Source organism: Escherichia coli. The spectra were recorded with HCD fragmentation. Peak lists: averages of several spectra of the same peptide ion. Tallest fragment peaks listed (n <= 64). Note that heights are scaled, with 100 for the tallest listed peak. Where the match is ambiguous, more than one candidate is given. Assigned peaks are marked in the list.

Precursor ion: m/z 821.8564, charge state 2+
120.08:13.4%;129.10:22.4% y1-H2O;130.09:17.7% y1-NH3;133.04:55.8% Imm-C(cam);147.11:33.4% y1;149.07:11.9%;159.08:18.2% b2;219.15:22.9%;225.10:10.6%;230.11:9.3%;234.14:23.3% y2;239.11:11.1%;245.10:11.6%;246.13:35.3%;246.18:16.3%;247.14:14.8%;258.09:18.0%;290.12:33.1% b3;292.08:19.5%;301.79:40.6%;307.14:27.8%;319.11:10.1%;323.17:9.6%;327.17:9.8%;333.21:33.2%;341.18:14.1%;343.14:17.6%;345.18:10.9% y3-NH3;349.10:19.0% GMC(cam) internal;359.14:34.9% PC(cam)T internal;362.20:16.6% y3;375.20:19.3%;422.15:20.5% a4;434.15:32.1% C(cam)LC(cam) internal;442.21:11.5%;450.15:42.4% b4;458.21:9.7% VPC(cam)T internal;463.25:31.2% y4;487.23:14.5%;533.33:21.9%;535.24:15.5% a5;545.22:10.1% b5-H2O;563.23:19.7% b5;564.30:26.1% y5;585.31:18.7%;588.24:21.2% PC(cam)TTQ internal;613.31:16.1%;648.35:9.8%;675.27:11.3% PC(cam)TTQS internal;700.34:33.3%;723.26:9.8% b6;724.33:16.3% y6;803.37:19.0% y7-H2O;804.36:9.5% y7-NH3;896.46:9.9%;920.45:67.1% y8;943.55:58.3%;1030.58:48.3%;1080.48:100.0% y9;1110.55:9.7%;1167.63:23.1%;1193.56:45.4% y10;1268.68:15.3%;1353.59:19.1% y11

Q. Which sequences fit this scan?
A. TGMC(cam)LC(cam)VPC(cam)TTQSK
Est. probability: 99%
Alternatives: none in contention

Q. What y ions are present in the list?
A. y1, y2, y3, y4, y5, y6, y8, y9, y10 and y11.